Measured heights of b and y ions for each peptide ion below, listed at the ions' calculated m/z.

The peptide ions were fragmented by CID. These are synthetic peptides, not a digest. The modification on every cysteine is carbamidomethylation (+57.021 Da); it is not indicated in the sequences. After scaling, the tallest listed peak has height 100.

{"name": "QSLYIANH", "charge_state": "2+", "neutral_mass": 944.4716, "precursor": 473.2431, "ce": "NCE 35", "mzs": [156.08, 216.10, 270.12, 309.16, 329.18, 341.16, 365.70, 454.24, 492.25, 605.33, 617.30, 730.39, 817.42], "intensities": [6, 6, 9, 3, 6, 100, 7, 61, 2, 3, 27, 10, 2], "label": ["y1", "b2", "y2", "y5²⁺", "b3", "y3", "y6²⁺", "y4", "b4", "b5", "y5", "y6", "y7"]}

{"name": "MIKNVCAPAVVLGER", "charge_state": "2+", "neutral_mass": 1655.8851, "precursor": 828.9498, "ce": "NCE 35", "mzs": [245.13, 361.18, 372.22, 373.23, 409.21, 456.27, 457.73, 474.27, 487.27, 493.25, 542.79, 573.34, 585.82, 586.34, 592.32, 642.84, 648.86, 672.40, 677.37, 706.89, 741.89, 743.44, 746.37, 763.43, 817.41, 840.49, 911.53, 914.46, 985.50, 1071.56, 1084.56, 1170.63, 1183.63, 1284.67, 1296.72, 1353.74, 1412.77, 1482.78], "intensities": [2, 8, 5, 7, 2, 4, 7, 9, 10, 1, 4, 19, 4, 34, 2, 8, 3, 8, 4, 100, 2, 12, 18, 9, 18, 65, 33, 3, 3, 99, 16, 38, 6, 50, 7, 2, 5, 9], "label": ["b2", "y3", "y7²⁺", "b3", "b7²⁺", "y9²⁺", "b8²⁺", "y4", "b4", "b9²⁺", "b10²⁺", "y5", "y11²⁺", "b5", "b11²⁺", "y12²⁺", "b12²⁺", "y6", "b13²⁺", "y13²⁺", "b14²⁺", "y7", "b6", "y14²⁺", "b7", "y8", "y9", "b8", "b9", "y10", "b10", "y11", "b11", "y12", "b12", "b13", "y13", "b14"]}

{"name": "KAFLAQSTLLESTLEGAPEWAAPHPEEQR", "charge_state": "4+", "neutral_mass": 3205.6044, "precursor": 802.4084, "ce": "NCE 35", "mzs": [398.19, 460.29, 482.24, 482.90, 531.33, 537.32, 601.84, 606.29, 610.79, 639.97, 645.36, 658.32, 659.39, 668.99, 675.32, 695.88, 712.00, 723.84, 746.42, 749.69, 752.42, 759.36, 787.87, 795.37, 816.95, 845.46, 847.47, 850.08, 852.39, 880.98, 882.79, 892.43, 908.93, 916.45, 954.14, 959.46, 960.55, 963.46, 968.82, 994.02, 1002.97, 1026.84, 1034.50, 1067.50, 1073.64, 1087.06, 1122.58, 1124.04, 1202.68, 1231.10], "intensities": [1, 3, 2, 4, 3, 2, 8, 2, 2, 2, 4, 4, 3, 3, 2, 4, 3, 74, 3, 3, 9, 29, 100, 2, 3, 12, 2, 1, 76, 21, 2, 3, 23, 2, 1, 8, 6, 2, 1, 2, 7, 2, 2, 2, 3, 1, 3, 2, 3, 1], "label": ["y6²⁺", "b4", "y8²⁺", "y12³⁺", "b5", "b10²⁺", "b11²⁺", "y16³⁺", "y10²⁺", "y17³⁺", "b12²⁺", "y5", "b6", "y18³⁺", "y11²⁺", "b13²⁺", "y19³⁺", "y12²⁺", "b7", "y20³⁺", "b14²⁺", "y13²⁺", "y14²⁺", "y6", "b15²⁺", "b16²⁺", "b8", "y23³⁺", "y15²⁺", "b17²⁺", "b25³⁺", "y7", "y16²⁺", "y25³⁺", "y26³⁺", "y17²⁺", "b9", "y8", "b27³⁺", "b19²⁺", "y18²⁺", "y28³⁺", "y9", "y19²⁺", "b10", "b20²⁺", "b21²⁺", "y20²⁺", "b11", "y22²⁺"]}

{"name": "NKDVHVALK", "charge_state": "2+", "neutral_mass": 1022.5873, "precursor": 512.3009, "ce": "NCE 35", "mzs": [147.11, 215.65, 229.12, 243.15, 260.20, 284.18, 297.65, 331.23, 333.72, 347.19, 358.17, 382.71, 391.23, 430.30, 439.25, 455.28, 457.24, 567.36, 594.30, 666.43, 693.37, 764.40, 781.46, 877.49], "intensities": [3, 3, 44, 26, 12, 3, 3, 15, 3, 6, 18, 15, 6, 18, 24, 44, 21, 29, 12, 41, 21, 18, 100, 50], "label": ["y1", "y4²⁺", "b4²⁺", "b2", "y2", "y5²⁺", "b5²⁺", "y3", "y6²⁺", "b6²⁺", "b3", "b7²⁺", "y7²⁺", "y4", "b8²⁺", "y8²⁺", "b4", "y5", "b5", "y6", "b6", "b7", "y7", "b8"]}

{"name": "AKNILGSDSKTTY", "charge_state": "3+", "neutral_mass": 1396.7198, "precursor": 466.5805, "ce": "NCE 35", "mzs": [182.08, 200.14, 256.64, 270.68, 283.13, 299.19, 300.16, 314.18, 342.71, 357.67, 384.18, 400.22, 401.18, 427.27, 429.70, 443.74, 486.24, 507.78, 512.27, 540.35, 542.78, 558.31, 597.37, 599.30, 608.83, 663.85, 684.40, 714.33, 799.43, 801.36, 858.38], "intensities": [34, 11, 100, 39, 6, 3, 6, 3, 9, 19, 6, 50, 33, 39, 56, 12, 20, 5, 19, 89, 8, 11, 25, 100, 92, 5, 9, 34, 5, 6, 42], "label": ["y1", "b2", "y4²⁺", "b5²⁺", "y2", "b6²⁺", "y5²⁺", "b3", "b7²⁺", "y6²⁺", "y3", "b8²⁺", "y7²⁺", "b4", "y8²⁺", "b9²⁺", "y9²⁺", "b10²⁺", "y4", "b5", "y10²⁺", "b11²⁺", "b6", "y5", "b12²⁺", "y12²⁺", "b7", "y6", "b8", "y7", "y8"]}

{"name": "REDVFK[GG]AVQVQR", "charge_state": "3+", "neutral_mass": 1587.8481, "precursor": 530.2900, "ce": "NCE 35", "mzs": [175.12, 201.09, 250.63, 265.66, 286.15, 303.18, 315.19, 324.16, 350.71, 401.18, 402.25, 445.23, 471.78, 480.75, 500.25, 545.31, 594.31, 629.37, 643.85, 647.31, 652.36, 700.41, 707.88, 716.88, 889.45, 942.55, 960.49, 1059.56], "intensities": [11, 2, 4, 2, 10, 21, 9, 1, 1, 16, 47, 30, 41, 29, 55, 8, 29, 74, 24, 100, 5, 84, 13, 1, 8, 2, 9, 3], "label": ["y1", "b3²⁺", "b4²⁺", "y4²⁺", "b2", "y2", "y5²⁺", "b5²⁺", "y6²⁺", "b3", "y3", "b6²⁺", "y7²⁺", "b7²⁺", "b4", "y8²⁺", "b9²⁺", "y5", "b10²⁺", "b5", "y10²⁺", "y6", "b11²⁺", "y11²⁺", "b6", "y7", "b7", "b8"]}

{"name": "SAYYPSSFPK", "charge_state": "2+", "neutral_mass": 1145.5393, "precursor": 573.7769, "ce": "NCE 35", "mzs": [244.17, 322.14, 331.68, 391.23, 413.21, 485.20, 494.74, 530.26, 565.30, 662.35, 756.32, 825.41, 903.39, 988.48], "intensities": [4, 28, 2, 2, 2, 28, 51, 4, 6, 100, 1, 39, 5, 23], "label": ["y2", "b3", "y6²⁺", "y3", "y7²⁺", "b4", "y8²⁺", "y9²⁺", "y5", "y6", "b7", "y7", "b8", "y8"]}